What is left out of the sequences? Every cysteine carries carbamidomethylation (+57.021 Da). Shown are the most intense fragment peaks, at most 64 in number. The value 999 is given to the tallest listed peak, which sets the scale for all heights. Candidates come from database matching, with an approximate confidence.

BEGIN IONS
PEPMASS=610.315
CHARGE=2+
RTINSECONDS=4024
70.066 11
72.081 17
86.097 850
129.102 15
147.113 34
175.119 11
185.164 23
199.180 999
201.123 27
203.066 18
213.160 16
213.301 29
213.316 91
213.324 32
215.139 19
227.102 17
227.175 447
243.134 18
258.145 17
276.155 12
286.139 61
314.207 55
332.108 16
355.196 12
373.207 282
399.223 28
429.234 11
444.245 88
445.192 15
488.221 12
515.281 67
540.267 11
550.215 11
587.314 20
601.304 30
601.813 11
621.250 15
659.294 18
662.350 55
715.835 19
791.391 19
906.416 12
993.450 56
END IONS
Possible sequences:
- LLSDEFAAPEK, probability 99%
Backbone bonds with an ion: 9 of 10 | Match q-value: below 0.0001 | Species: Cryptococcus neoformans | Precursor neutral mass: 1218.615 Da
Identified fragments: {"147.113": "y1", "276.155": "y2", "373.207": "y3", "444.245": "y4", "515.281": "y5", "258.145": "y5++", "662.350": "y6", "791.391": "y7", "906.416": "y8", "993.450": "y9", "227.175": "b2", "314.207": "b3", "429.234": "b4", "129.102": "y1-H2O", "355.196": "y3-H2O", "488.221": "y9-H2O++", "540.267": "b5-H2O", "199.180": "a2", "601.304": "p-H2O++", "201.123": "int LS", "203.066": "int SD", "227.102": "int PE", "332.108": "int SDE", "445.192": "int LSDE", "70.066": "imm. P", "86.097": "imm. L/I"}

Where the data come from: Material from Cryptococcus neoformans VNI was analysed. The sample: strain: clinical isolate 2807 (VNI); material: cytoplasmic protein extract of yeast cells; medium: minimal medium. The protein sample was treated with trypsin for digestion. The spectra were recorded on Q Exactive HF.